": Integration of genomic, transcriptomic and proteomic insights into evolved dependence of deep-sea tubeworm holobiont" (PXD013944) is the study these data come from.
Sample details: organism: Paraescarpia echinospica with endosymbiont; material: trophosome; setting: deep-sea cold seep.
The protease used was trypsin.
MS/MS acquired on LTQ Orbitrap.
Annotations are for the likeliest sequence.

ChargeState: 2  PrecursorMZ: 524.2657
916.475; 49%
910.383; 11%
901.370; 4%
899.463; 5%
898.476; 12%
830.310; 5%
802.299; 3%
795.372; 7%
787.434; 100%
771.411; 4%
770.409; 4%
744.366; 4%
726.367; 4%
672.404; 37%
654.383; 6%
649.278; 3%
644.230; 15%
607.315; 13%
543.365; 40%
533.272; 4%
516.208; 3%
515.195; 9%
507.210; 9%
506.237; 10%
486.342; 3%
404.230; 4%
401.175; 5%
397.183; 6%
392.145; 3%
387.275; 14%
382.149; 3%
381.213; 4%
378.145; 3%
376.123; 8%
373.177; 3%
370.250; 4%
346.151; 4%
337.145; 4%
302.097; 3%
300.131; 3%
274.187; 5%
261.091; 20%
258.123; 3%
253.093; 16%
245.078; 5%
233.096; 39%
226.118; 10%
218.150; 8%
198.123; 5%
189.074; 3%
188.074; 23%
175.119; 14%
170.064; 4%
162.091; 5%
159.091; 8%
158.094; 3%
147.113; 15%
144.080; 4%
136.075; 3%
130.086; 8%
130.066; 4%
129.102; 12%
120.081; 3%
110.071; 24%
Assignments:
y(7): 787.434
y(8): 916.475
y(5): 543.365
a(2): 233.096
y(6): 672.404
b(2): 261.091
y(1): 175.119
y(3): 387.275
y(8)-H2O: 898.476
b(3): 376.123
int ED: 245.078
y(2): 274.187
y(3)-NH3: 370.250
y(7)-NH3: 770.409
y(4): 486.342
y(1)-NH3: 158.094
int DEG: 302.097
Peptide: MEDEGVLVR - 90%
Mods: none | Chemical formula: C43H74N12O16S | Explained intensity: 53% | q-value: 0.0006 | Observed mass: 1046.517 Da | Order not shown by the fragments: none